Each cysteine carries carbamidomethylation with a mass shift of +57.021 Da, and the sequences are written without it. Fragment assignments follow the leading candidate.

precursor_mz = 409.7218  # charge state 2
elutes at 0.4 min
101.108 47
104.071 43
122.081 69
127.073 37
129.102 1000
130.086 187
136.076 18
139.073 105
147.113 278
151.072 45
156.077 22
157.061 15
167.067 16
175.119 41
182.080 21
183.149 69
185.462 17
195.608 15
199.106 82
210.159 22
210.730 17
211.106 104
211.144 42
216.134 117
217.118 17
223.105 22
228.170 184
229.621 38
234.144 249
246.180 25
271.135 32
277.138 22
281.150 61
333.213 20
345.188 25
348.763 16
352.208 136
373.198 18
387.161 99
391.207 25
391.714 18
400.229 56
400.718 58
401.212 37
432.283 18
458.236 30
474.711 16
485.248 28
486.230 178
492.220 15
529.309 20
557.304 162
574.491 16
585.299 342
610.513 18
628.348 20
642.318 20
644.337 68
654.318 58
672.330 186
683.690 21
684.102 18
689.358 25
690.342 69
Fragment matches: y1 at 147.113, y2 at 234.144, y3 at 333.213, y4 at 432.283, y6(2+) at 352.208, b3 at 387.161, b4 at 486.230, b5 at 585.299, b6 at 672.330, y1-H2O at 129.102, y1-NH3 at 130.086, y2-H2O at 216.134, y2-NH3 at 217.118, b6-H2O at 654.318, a4 at 458.236, a5 at 557.304, a6 at 644.337, precursor-H2O(2+) at 400.718, precursor-NH3(2+) at 401.212, imm K at 101.108
Possible identities:
1. DRDVVSK (prob. 0.99)
Modifications: none
Chemical formula: C33H59N11O13
Precursor error: -0.4 ppm
Share of listed intensity explained: 67%
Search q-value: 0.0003
Measured neutral mass: 817.429 Da
Order taken from the database: R2-D3

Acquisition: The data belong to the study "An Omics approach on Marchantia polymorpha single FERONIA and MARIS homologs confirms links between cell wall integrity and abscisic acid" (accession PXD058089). The specimen is from Marchantia polymorpha. Enzyme used for proteolysis: trypsin. Acquisition: HCD on Q Exactive Plus.